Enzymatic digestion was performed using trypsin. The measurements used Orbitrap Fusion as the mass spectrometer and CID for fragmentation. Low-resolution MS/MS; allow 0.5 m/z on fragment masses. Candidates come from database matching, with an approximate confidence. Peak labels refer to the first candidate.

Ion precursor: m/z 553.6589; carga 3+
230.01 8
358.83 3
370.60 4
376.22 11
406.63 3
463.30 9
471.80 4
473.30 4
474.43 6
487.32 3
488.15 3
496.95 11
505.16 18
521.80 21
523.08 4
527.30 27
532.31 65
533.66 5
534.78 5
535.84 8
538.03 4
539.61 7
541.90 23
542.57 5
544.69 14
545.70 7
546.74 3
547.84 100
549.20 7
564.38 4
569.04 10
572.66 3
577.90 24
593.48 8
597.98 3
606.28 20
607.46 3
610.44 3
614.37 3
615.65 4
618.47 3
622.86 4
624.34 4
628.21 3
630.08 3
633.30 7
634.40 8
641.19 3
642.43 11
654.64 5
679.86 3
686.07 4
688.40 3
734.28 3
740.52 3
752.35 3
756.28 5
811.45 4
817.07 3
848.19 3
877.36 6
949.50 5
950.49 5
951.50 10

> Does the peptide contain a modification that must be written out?
Yes. Mods: a TMT 6/10/11-plex tag on the N-terminus and a TMT 6/10/11-plex tag on K10.

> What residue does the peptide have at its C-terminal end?
Lysine (K).

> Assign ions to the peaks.
376.22 y_1, 505.16 y_2, 606.28 y_3, 734.28 y_4, 593.48 b_3, 740.52 b_4, 811.45 b_5, 463.30 b_6^2, 527.30 b_7^2, 577.90 b_8^2, 642.43 b_9^2, 569.04 b_8-H2O^2, 547.84 precursor-H2O^3, 607.46 y_3 M+1

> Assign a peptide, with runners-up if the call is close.
1. [+229.1629]-HLLFANQTEK[+229.1629] (confidence 99%)